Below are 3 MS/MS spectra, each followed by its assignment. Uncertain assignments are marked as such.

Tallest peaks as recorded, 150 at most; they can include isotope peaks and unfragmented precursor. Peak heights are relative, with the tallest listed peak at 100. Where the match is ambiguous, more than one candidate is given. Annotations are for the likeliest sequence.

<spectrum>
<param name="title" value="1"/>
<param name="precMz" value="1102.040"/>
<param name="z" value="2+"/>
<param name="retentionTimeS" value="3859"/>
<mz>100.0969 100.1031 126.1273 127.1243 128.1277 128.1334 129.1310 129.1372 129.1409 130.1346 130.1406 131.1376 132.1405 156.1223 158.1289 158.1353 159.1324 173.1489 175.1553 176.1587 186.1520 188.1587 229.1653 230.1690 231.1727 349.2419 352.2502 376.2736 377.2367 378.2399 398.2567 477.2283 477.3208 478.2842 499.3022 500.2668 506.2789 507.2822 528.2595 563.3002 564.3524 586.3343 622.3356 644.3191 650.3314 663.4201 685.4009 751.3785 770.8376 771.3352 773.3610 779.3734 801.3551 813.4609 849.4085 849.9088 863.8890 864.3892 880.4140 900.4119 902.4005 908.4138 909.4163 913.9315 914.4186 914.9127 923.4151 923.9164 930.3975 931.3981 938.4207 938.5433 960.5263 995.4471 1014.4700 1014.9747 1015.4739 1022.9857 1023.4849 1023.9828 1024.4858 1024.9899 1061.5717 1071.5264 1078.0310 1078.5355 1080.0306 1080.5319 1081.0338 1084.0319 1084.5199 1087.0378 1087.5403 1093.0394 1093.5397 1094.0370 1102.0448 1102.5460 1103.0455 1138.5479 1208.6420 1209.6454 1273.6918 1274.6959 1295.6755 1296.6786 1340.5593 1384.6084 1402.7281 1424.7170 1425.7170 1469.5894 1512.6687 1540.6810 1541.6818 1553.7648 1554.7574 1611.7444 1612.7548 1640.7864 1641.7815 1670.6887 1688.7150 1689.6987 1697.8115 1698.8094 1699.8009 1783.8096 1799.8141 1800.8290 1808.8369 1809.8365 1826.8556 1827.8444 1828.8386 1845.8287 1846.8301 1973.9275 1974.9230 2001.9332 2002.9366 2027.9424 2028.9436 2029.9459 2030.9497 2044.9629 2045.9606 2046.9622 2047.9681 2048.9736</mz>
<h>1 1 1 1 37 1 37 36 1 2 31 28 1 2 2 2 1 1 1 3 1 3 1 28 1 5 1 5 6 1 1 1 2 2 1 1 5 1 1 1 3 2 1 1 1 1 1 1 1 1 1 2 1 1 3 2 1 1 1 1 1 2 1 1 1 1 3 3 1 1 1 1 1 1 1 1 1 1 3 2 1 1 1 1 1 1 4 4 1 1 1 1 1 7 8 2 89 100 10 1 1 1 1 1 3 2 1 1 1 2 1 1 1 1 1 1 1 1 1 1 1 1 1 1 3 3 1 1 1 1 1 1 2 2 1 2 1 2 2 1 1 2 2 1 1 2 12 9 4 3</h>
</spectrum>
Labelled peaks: nothing assigned
Candidate: none found
Measured neutral mass: 2202.065 Da

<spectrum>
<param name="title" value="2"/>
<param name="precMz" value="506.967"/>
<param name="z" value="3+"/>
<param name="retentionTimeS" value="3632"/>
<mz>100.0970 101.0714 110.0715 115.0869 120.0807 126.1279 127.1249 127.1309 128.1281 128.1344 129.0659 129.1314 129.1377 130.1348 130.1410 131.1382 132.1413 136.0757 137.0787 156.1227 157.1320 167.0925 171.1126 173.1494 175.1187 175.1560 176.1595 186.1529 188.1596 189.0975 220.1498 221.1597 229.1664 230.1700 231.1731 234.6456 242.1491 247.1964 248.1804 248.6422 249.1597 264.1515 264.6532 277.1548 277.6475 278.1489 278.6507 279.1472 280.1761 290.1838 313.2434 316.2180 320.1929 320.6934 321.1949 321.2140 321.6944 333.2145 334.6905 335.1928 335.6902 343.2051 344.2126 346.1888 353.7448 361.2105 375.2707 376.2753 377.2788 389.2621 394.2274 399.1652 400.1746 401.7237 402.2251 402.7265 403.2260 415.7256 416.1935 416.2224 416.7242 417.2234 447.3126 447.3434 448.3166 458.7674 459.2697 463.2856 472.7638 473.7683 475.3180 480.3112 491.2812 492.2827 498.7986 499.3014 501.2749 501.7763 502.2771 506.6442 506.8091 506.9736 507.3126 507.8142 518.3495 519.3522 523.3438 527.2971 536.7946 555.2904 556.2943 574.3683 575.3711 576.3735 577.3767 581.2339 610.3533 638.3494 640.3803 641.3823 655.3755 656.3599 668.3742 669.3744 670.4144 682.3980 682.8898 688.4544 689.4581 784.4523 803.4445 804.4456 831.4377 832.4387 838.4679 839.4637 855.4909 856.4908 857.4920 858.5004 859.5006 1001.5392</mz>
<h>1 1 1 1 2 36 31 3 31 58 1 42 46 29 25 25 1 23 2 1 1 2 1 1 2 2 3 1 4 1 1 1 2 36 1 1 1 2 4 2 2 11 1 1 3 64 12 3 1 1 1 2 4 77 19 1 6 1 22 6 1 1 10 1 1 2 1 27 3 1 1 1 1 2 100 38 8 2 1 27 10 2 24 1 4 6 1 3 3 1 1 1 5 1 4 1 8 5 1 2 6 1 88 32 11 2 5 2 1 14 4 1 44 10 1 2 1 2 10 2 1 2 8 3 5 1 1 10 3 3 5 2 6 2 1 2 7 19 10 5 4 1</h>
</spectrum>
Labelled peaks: 376.2753 = y(1) | 447.3126 = y(2) | 518.3495 = y(3) | 575.3711 = y(4) | 688.4544 = y(5) | 361.2105 = b(1) | 555.2904 = b(2) | 278.1489 = b(2)²⁺ | 668.3742 = b(3) | 334.6905 = b(3)²⁺ | 831.4377 = b(4) | 416.2224 = b(4)²⁺ | 472.7638 = b(5)²⁺ | 1001.5392 = b(6) | 501.2749 = b(6)²⁺ | 536.7946 = b(7)²⁺ | 333.2145 = a(1) | 527.2971 = a(2) | 640.3803 = a(3) | 803.4445 = a(4) | 101.0714 = int. GA-CO | 129.0659 = int. GA | 171.1126 = int. LG | 242.1491 = int. LGA | 249.1597 = int. LY-CO | 277.1548 = int. LY | 110.0715 = immonium H | 136.0757 = immonium Y | 230.1700 = whole tag | 126.1279 = tag reporter | 127.1249 = tag reporter | 127.1309 = tag reporter | 128.1281 = tag reporter | 128.1344 = tag reporter | 129.1314 = tag reporter | 129.1377 = tag reporter | 130.1348 = tag reporter | 130.1410 = tag reporter | 131.1382 = tag reporter | 132.1413 = tag reporter 13C | 137.0787 = immonium Y 13C | 231.1731 = whole tag 13C | 278.6507 = b(2)²⁺ 13C | 335.1928 = b(3)²⁺ 13C | 377.2788 = y(1) 13C | 416.7242 = b(4)²⁺ 13C | 417.2234 = b(4)²⁺ 13C2 | 448.3166 = y(2) 13C | 501.7763 = b(6)²⁺ 13C | 502.2771 = b(6)²⁺ 13C2 | 519.3522 = y(3) 13C | 556.2943 = b(2) 13C | 576.3735 = y(4) 13C | 577.3767 = y(4) 13C2 | 641.3823 = a(3) 13C | 669.3744 = b(3) 13C | 689.4581 = y(5) 13C | 804.4456 = a(4) 13C | 832.4387 = b(4) 13C
Candidate: [TMT6plex]-MH[Carbamidomethyl]LYLGAAK[TMT6plex], probability 75% or other, probability 25%
Measured neutral mass: 1517.879 Da

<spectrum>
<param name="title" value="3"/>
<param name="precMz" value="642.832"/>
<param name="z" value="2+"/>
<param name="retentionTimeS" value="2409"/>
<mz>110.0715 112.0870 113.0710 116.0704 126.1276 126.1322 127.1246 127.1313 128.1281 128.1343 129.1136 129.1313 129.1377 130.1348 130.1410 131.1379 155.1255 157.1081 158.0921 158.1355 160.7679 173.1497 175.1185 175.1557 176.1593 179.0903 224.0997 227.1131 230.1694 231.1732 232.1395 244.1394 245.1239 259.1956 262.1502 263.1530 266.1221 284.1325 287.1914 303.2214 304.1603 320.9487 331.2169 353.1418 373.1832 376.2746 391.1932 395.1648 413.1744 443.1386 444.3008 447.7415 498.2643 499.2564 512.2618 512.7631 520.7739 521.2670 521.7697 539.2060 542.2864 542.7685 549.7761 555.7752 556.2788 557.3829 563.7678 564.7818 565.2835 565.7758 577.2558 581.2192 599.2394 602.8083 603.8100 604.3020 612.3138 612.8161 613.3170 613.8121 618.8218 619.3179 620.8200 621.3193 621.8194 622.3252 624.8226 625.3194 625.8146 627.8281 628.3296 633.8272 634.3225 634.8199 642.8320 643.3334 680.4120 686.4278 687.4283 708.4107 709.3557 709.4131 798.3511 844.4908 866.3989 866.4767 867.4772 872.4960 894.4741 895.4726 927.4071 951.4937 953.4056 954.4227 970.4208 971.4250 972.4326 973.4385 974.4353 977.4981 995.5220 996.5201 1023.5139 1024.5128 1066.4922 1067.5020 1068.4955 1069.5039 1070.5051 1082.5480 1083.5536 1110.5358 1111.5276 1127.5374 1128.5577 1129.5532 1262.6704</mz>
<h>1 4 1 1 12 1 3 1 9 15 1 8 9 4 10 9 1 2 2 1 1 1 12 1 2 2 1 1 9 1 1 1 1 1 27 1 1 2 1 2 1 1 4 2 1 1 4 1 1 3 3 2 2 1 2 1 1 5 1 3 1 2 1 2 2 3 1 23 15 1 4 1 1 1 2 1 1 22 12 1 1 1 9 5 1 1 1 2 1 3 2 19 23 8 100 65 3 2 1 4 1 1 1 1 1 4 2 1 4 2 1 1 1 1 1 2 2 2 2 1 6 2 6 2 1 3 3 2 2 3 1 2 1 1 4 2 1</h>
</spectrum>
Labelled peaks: 175.1185 = y(1) | 262.1502 = y(2) | 391.1932 = y(3) | 577.2558 = y(5) | 331.2169 = b(1) | 444.3008 = b(2) | 557.3829 = b(3) | 708.4107 = b(4) | 894.4741 = b(6) | 1023.5139 = b(7) | 1110.5358 = b(8) | 157.1081 = y(1)-H2O | 158.0921 = y(1)-NH3 | 244.1394 = y(2)-H2O | 245.1239 = y(2)-NH3 | 373.1832 = y(3)-H2O | 303.2214 = a(1) | 680.4120 = a(4) | 866.4767 = a(6) | 995.5220 = a(7) | 1082.5480 = a(8) | 633.8272 = precursor-H2O²⁺ | 634.3225 = precursor-NH3²⁺ | 642.8320 = precursor²⁺ | 112.0870 = immonium R-NH3 | 129.1136 = immonium R | 230.1694 = whole tag | 126.1276 = tag reporter | 126.1322 = tag reporter | 127.1246 = tag reporter | 127.1313 = tag reporter | 128.1281 = tag reporter | 128.1343 = tag reporter | 129.1313 = tag reporter | 129.1377 = tag reporter | 130.1348 = tag reporter | 130.1410 = tag reporter | 131.1379 = tag reporter | 231.1732 = whole tag 13C | 263.1530 = y(2) 13C | 634.8199 = precursor-NH3²⁺ 13C | 643.3334 = precursor²⁺ 13C | 709.4131 = b(4) 13C | 867.4772 = a(6) 13C | 895.4726 = b(6) 13C | 996.5201 = a(7) 13C | 1024.5128 = b(7) 13C | 1083.5536 = a(8) 13C
Candidate: [TMT6plex]-TLLEGEESR plus a sodium ion in place of a proton (+21.982 Da), site not determined, probability 90%
Measured neutral mass: 1283.649 Da

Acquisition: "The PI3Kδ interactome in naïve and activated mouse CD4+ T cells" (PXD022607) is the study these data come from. Source organism: Mus musculus. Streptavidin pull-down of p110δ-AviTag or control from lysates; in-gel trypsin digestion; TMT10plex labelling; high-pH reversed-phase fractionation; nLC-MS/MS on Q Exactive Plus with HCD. Sample conditions: material: CD4+ T cell blasts; extract: streptavidin affinity purification; mixed: p110δ-AviTag vs control pull-down, unstimulated vs TCR-stimulated. Digested with trypsin. The instrument was Q Exactive Plus, and the fragmentation method was HCD.